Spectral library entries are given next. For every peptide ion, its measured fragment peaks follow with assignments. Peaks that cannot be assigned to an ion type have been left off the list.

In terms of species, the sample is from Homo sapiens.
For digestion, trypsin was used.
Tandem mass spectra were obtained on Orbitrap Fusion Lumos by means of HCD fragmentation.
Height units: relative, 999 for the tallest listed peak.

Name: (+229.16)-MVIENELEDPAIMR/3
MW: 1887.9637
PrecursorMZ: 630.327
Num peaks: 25
169.097 64 int(PA)
175.119 90 y1
215.139 33 int(IE-CO)
226.082 104 int(EN-H2O)
230.170 183 cleaved tag
243.134 32 int(IE)
244.093 57 int(EN)
282.181 36 int(PAI)
294.171 49 y5^2+
306.159 58 y2
361.211 101 b1
419.246 34 y3
432.287 36 a2
460.280 304 b2
473.250 35 y4-NH3
490.281 54 y4
570.307 48 y5-NH3
573.363 326 b3
587.333 999 y5
816.448 254 b5
831.402 226 y7
917.497 88 a6
928.463 47 b6-NH3
944.485 128 y8
945.488 373 b6
Certainty: 99%

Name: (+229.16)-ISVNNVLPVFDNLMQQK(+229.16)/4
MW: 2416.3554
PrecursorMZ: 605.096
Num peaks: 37
120.081 69 F immonium
169.134 212 int(PV-CO)
197.129 123 int(PV)
229.094 29 int(NN)
230.171 135 cleaved tag
308.191 31 y3-NH3^2+
343.162 28 int(DNL)
343.254 40 b1
344.198 58 int(PVF)
376.278 415 y1
377.147 74 int(FDN)
412.277 33 b2-H2O
430.288 141 b2
459.226 150 int(PVFD)
487.310 82 y2-NH3
490.232 41 int(FDNL)
504.336 339 y2
529.357 163 b3
573.269 105 int(PVFDN)
614.382 46 y3-H2O
615.370 157 y3-NH3
632.395 387 y3
643.400 348 b4
686.354 144 int(PVFDNL)
716.385 32 y10-NH3^2+
729.446 87 a5
740.417 40 b5-NH3
746.411 41 y4-NH3
757.442 999 b5
763.436 318 y4
828.513 87 a6
856.511 426 b6
876.520 81 y5
969.595 232 b7
990.562 89 y6
1105.588 102 y7
1252.656 132 y8
Certainty: 99%

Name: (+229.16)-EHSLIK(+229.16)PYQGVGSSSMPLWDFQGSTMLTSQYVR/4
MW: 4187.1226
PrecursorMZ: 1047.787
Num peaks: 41
120.080 173 F immonium
159.091 418 W immonium
175.118 206 y1
183.148 212 int(PL-CO)
211.143 170 int(PL)
230.170 201 cleaved tag
274.187 75 y2
302.114 130 int(WD)
359.212 80 b1
397.220 72 int(PLW)
437.249 154 y3
512.249 381 int(PLWD)
565.307 80 y4
583.867 542 b6^2+
652.343 329 y5
696.390 117 b4
713.916 74 b8^2+
753.389 467 y6
777.952 324 b9^2+
806.464 200 b10^2+
809.469 186 b5
856.000 305 b11^2+
866.471 438 y7
884.505 104 b12^2+
928.025 99 b13^2+
928.525 157 b13^2+ iso1
971.540 218 b14^2+
997.520 382 y8
1006.050 655 b15-H2O^2+
1015.052 624 b15^2+
1071.567 531 b16-H2O^2+
1080.575 999 b16^2+
1098.559 267 y9
1166.730 215 b6
1224.587 95 y11-H2O
1242.608 868 y11
1278.682 90 b19^2+
1336.192 207 b20^2+
1353.640 91 y12-NH3
1370.664 178 y12
1517.728 122 y13
Certainty: 99%

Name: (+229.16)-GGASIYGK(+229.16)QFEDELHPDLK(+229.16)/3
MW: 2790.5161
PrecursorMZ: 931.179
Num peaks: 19
110.071 333 H immonium
120.080 86 F immonium
230.170 999 cleaved tag
376.276 448 y1
489.361 334 y2
502.280 100 b4
604.383 146 y3
662.852 90 y9^2+
663.352 113 y9^2+ iso1
701.439 679 y4
798.942 90 b11^2+
856.456 374 b12^2+
920.976 214 b13^2+
921.479 289 b13^2+ iso1
925.500 96 precursor-NH3^3+
977.521 107 b14^2+
978.019 201 b14^2+ iso1
1046.052 193 b15^2+
1152.072 98 b17^2+
Certainty: 99%

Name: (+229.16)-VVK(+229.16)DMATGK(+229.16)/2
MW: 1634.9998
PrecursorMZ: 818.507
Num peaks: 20
230.170 999 cleaved tag
301.245 126 a1
329.240 213 b1
376.279 137 y1
428.307 139 b2
433.300 134 y2
450.799 83 b4^2+
534.346 70 y3
604.860 64 y7^2+
605.388 87 y4
654.393 115 y8^2+
736.426 342 y5
785.562 134 b3
809.502 194 precursor-H2O^2+
851.447 193 y6
900.595 438 b4
1031.639 92 b5
1102.680 116 b6
1208.714 129 y7
1307.777 183 y8
Certainty: 99%